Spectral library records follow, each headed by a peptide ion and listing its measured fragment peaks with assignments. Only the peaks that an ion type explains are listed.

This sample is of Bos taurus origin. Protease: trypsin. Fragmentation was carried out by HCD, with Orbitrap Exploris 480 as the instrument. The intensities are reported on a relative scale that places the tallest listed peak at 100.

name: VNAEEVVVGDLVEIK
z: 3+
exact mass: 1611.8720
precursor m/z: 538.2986
m/z (Th)	I(rel) %	Ion
129.10	40	y1-H2O
130.09	22	y1-NH3
147.11	31	y1
214.12	17	b2
260.20	15	y2
330.13	14	internal AEE
358.16	13	internal EEV
371.23	21	y3-H2O
385.21	15	internal VGDL
389.24	17	y3
414.20	15	b4
444.17	23	internal NAEE
488.31	27	y4
526.21	29	b5-NH3
543.24	44	b5
601.39	24	y5
614.32	15	a6
642.31	40	b6
716.42	21	y6
741.38	15	b7
773.44	100	y7
872.51	41	y8
//
Match probability: 99%

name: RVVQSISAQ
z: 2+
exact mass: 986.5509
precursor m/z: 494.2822
m/z (Th)	I(rel) %	Ion
112.09	5	imm. R-NH3
129.07	10	y1-H2O
130.05	48	y1-NH3
147.08	100	y1
201.09	10	y2-NH3
218.11	22	y2
305.14	6	y3
355.24	5	b3
483.30	14	b4
552.32	8	b5-H2O
570.34	29	b5
655.42	15	a6
683.42	21	b6
752.44	18	b7-H2O
770.46	26	b7
813.49	46	a8
841.49	19	b8
//
Match probability: 99%